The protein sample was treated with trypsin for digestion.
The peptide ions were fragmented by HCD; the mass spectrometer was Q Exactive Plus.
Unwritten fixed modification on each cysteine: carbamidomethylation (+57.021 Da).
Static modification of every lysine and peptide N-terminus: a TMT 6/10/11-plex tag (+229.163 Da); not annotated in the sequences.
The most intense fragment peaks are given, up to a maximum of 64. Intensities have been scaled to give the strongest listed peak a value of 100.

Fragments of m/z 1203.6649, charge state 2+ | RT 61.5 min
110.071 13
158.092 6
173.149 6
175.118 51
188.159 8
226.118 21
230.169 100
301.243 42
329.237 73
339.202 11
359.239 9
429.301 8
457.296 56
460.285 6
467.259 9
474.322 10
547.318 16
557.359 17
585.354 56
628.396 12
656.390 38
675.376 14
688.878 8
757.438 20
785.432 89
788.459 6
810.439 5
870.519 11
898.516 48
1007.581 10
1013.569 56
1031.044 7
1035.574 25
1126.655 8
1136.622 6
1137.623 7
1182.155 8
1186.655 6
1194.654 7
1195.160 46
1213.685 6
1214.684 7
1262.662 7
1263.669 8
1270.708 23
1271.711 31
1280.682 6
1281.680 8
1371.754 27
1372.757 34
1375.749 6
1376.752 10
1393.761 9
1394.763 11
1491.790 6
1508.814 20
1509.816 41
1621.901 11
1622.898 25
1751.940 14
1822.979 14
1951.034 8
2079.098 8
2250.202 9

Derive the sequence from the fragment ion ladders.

In neutral form, the 2+ precursor at m/z 1203.6649 has a mass of 2405.315 Da.

y ions in order from the C-terminus, measured from water plus a proton (19.018):
y1 175.118: +156.100 = R
y3 359.239: +184.121 = a gap that could be A + L/I
y4 460.285: +101.046 = T
y5 547.318: +87.033 = S
y6 675.376: +128.058 = Q
y7 788.459: +113.083 = L/I
y9 1013.569: +225.110 = a gap that could be P + Q
y10 1126.655: +113.086 = L/I
y11 1213.685: +87.030 = S
y12 1270.708: +57.023 = G
y13 1371.754: +101.046 = T
y14 1508.814: +137.060 = H
y15 1621.901: +113.087 = L/I
Last y -> MH+ (whole peptide): 784.42 = a stretch of undetermined residues

b ladder, starting at 1.007 for a proton, read from the N-terminus:
b1 329.237: +328.230 = V with the terminal +229.16
b2 457.296: +128.059 = Q
b3 585.354: +128.058 = Q
b4 656.390: +71.036 = A
b5 785.432: +129.042 = E
b6 898.516: +113.084 = L/I
b7 1035.574: +137.058 = H
b8 1136.622: +101.048 = T
b10 1280.682: +144.060 = a gap that could be G + S
b11 1393.761: +113.079 = L/I

Reading, N- to C-terminus: VQQAELHTGSL<gap 225.110>LQST<gap 184.121>R (unresolved stretches are given as masses). Leu and Ile weigh the same, so both are written L.

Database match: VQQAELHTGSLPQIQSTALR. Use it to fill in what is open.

PQ weighs 225.111, for the gap of 225.110.
AL weighs 184.121, for the gap of 184.121.
Its calculated mass is 2405.323 Da, and the precursor gives 2405.315.

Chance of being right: 0.99
Fragment matches:
110.071	H immonium
158.092	y1-17
175.118	y1
226.118	internal PQ
230.169	tag ion
301.243	a1
329.237	b1
339.202	internal LPQ
359.239	y3
429.301	a2
457.296	b2
460.285	y4
467.259	internal PQIQ
547.318	y5
557.359	a3
585.354	b3
628.396	a4
656.390	b4
675.376	y6
757.438	a5
785.432	b5
788.459	y7
870.519	a6
898.516	b6
1007.581	a7
1013.569	y9
1031.044	y19-17(2+)
1035.574	b7
1126.655	y10
1136.622	b8
1137.623	b8 M+1
1194.654	precursor-18(2+)
1195.160	precursor-17(2+)
1213.685	y11
1214.684	y11 M+1
1262.662	b10-18
1263.669	b10-18 M+1
1270.708	y12
1271.711	y12 M+1
1280.682	b10
1281.680	b10 M+1
1371.754	y13
1372.757	y13 M+1
1375.749	b11-18
1376.752	b11-18 M+1
1393.761	b11
1394.763	b11 M+1
1491.790	y14-17
1508.814	y14
1621.901	y15